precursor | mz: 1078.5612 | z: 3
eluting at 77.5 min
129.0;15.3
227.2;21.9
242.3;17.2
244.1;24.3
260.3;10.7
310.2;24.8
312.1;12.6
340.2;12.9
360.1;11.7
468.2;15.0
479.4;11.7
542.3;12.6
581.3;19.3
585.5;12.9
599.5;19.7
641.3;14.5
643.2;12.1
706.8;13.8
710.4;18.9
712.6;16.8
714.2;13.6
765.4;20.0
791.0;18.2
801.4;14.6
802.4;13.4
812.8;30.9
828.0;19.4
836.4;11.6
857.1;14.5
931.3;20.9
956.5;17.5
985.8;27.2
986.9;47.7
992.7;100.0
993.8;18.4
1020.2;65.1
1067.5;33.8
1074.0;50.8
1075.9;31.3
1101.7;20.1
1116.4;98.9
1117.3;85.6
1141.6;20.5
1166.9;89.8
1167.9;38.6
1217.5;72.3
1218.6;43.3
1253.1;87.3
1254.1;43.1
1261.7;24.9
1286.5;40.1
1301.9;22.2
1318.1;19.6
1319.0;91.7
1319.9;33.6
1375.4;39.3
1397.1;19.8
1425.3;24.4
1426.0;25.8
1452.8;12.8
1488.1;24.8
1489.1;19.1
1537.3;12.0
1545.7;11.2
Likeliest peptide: ASTPEIMATTPDGTVSYDNKAIGTPSVGVLLK
Est. probability: 90%
Close rivals: none close
PTMs: none | Error: +2.5 ppm | Share of listed intensity explained: 33% | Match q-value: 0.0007
Identified fragments:
129.0;15.3 "n/a"
227.2;21.9 "n/a"
242.3;17.2 "y2-18 or b3-18"
244.1;24.3 "n/a"
260.3;10.7 "y2"
310.2;24.8 "n/a"
312.1;12.6 "n/a"
340.2;12.9 "n/a"
360.1;11.7 "n/a"
468.2;15.0 "b5-18"
479.4;11.7 "n/a"
542.3;12.6 "y11^2"
581.3;19.3 "b6-18"
585.5;12.9 "n/a"
599.5;19.7 "b6"
641.3;14.5 "n/a"
643.2;12.1 "n/a"
706.8;13.8 "n/a"
710.4;18.9 "n/a"
712.6;16.8 "n/a"
714.2;13.6 "n/a"
765.4;20.0 "n/a"
791.0;18.2 "n/a"
801.4;14.6 "b8"
802.4;13.4 "n/a"
812.8;30.9 "y8"
828.0;19.4 "n/a"
836.4;11.6 "n/a"
857.1;14.5 "n/a"
931.3;20.9 "y18^2"
956.5;17.5 "n/a"
985.8;27.2 "n/a"
986.9;47.7 "n/a"
992.7;100.0 "n/a"
993.8;18.4 "n/a"
1020.2;65.1 "n/a"
1067.5;33.8 "y21^2"
1074.0;50.8 "n/a"
1075.9;31.3 "b21^2"
1101.7;20.1 "n/a"
1116.4;98.9 "y22^2"
1117.3;85.6 "n/a"
1141.6;20.5 "n/a"
1166.9;89.8 "y23^2"
1167.9;38.6 "n/a"
1217.5;72.3 "y24^2"
1218.6;43.3 "n/a"
1253.1;87.3 "y25^2"
1254.1;43.1 "n/a"
1261.7;24.9 "n/a"
1286.5;40.1 "n/a"
1301.9;22.2 "n/a"
1318.1;19.6 "y26^2"
1319.0;91.7 "n/a"
1319.9;33.6 "n/a"
1375.4;39.3 "n/a"
1397.1;19.8 "y14"
1425.3;24.4 "n/a"
1426.0;25.8 "n/a"
1452.8;12.8 "n/a"
1488.1;24.8 "y29^2 or b30^2"
1489.1;19.1 "n/a"
1537.3;12.0 "n/a"
1545.7;11.2 "n/a"

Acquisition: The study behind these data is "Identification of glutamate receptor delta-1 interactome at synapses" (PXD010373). Organism of origin: Mus musculus. Recorded for this sample: strain: Swiss; material: brain synaptic membrane fraction; time: postnatal day 15; extract: immunoprecipitation, on-bead tryptic digest. Proteins were cut into peptides with trypsin. The spectra come from Orbitrap Fusion Lumos, and fragmentation was by HCD. Fragment m/z values are accurate only to about 0.5.